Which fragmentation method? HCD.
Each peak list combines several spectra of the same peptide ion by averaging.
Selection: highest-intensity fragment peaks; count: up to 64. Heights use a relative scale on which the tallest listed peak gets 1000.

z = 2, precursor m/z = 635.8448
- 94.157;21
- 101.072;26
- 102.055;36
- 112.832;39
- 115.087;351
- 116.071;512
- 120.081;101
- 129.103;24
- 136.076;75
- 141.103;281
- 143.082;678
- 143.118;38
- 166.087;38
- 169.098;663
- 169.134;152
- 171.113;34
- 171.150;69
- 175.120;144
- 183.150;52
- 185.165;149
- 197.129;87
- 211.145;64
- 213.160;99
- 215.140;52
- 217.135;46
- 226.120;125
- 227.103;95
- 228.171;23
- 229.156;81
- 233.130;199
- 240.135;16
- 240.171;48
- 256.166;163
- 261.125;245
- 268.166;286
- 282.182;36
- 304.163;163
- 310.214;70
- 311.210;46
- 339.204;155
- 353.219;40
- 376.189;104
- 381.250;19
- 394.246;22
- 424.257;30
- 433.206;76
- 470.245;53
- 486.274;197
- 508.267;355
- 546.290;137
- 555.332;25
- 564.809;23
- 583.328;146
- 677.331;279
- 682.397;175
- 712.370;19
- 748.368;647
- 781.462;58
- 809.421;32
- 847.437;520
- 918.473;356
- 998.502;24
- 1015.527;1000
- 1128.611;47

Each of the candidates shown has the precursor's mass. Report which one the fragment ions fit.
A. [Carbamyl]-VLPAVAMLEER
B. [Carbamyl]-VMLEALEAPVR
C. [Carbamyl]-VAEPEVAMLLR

It's A: [Carbamyl]-VLPAVAMLEER.

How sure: 0.99
Peaks accounted for:
* 102.06 = imm E
* 115.09 = a1+
* 141.10 = internal-PA-CO
* 143.08 = b1+
* 143.12 = internal-AV-CO
* 169.10 = internal-PA
* 171.11 = internal-AV
* 175.12 = y1+
* 183.15 = internal-LP-CO
* 211.15 = internal-LP
* 228.17 = a2+
* 256.17 = b2+
* 268.17 = internal-PAV
* 282.18 = internal-LPA
* 304.16 = y2+
* 339.20 = internal-PAVA
* 353.22 = b3+
* 381.25 = internal-LPAV
* 424.26 = b4+
* 433.21 = y3+
* 470.25 = internal-PAVAM
* 508.27 = y9++
* 546.29 = y4+
* 564.81 = y10++
* 583.33 = internal-PAVAML
* 677.33 = y5+
* 748.37 = y6+
* 847.44 = y7+
* 918.47 = y8+
* 998.50 = y9-NH3+
* 1015.53 = y9+
* 1128.61 = y10+